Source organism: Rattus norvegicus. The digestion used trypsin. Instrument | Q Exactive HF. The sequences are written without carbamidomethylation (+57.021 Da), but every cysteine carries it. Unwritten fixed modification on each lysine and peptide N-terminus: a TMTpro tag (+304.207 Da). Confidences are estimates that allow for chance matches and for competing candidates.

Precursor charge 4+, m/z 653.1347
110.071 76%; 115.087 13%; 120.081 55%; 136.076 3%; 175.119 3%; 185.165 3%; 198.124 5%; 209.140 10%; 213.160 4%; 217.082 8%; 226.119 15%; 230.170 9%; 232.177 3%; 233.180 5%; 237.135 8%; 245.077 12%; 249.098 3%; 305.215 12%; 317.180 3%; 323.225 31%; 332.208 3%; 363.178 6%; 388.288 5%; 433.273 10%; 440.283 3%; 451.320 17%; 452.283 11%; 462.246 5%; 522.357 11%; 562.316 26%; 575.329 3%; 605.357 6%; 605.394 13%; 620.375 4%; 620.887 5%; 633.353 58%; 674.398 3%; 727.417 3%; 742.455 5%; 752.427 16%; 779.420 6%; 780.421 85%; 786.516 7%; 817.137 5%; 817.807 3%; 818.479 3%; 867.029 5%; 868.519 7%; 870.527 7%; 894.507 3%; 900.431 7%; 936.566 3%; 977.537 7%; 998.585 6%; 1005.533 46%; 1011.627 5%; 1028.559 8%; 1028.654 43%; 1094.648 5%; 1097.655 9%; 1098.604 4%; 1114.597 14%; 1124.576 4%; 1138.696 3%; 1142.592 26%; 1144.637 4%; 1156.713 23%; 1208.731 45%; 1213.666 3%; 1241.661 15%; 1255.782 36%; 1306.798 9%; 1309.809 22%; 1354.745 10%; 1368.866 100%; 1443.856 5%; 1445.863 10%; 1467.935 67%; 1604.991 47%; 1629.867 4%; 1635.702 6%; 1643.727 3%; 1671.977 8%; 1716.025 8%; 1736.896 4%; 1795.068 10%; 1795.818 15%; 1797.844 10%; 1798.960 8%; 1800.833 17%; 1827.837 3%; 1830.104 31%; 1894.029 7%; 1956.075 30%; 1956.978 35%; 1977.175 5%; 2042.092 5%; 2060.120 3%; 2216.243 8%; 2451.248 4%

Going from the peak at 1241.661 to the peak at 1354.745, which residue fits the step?
Gap: 113.084 | Match: leucine or isoleucine (L/I) | Residue mass: 113.084

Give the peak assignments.
110.071 imm. H | 120.081 imm. F | 185.165 int(VL-CO) | 198.124 int(PQ-CO) | 209.140 int(HV-CO) | 213.160 int(VL) | 226.119 int(PQ) | 237.135 int(HV) | 305.215 whole tag | 363.178 int(PQH) | 433.273 b1 | 440.283 int(VLVQ) | 451.320 y1 | 462.246 int(PQHV) | 562.316 b2 | 575.329 int(PQHVL) | 605.357 a3 | 633.353 b3 | 674.398 int(PQHVLV) | 727.417 b10++ | 752.427 a4 | 780.421 b4 | 786.516 y4-NH3 | 867.029 y12++ | 977.537 a6 | 1005.533 b6 | 1011.627 y6-NH3 | 1028.654 y6 | 1114.597 a7 | 1124.576 b7-H2O | 1142.592 b7 | 1156.713 y7 | 1213.666 a8 | 1241.661 b8 | 1255.782 y8 | 1354.745 b9 | 1368.866 y9 | 1467.935 y10 | 1604.991 y11 | 1716.025 y12-NH3 | 1830.104 y13 | 1977.175 y14

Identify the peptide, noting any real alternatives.
QEAFPQHVLVQPQPVRK (confidence 0.99)

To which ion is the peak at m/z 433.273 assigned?
The signal at m/z 433.273 is annotated b1: the first residue (Q), charge 1+.

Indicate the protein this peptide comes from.
Myocardin related transcription factor B (Mrtfb, A0A8I6GJE3), residues 811 to 827.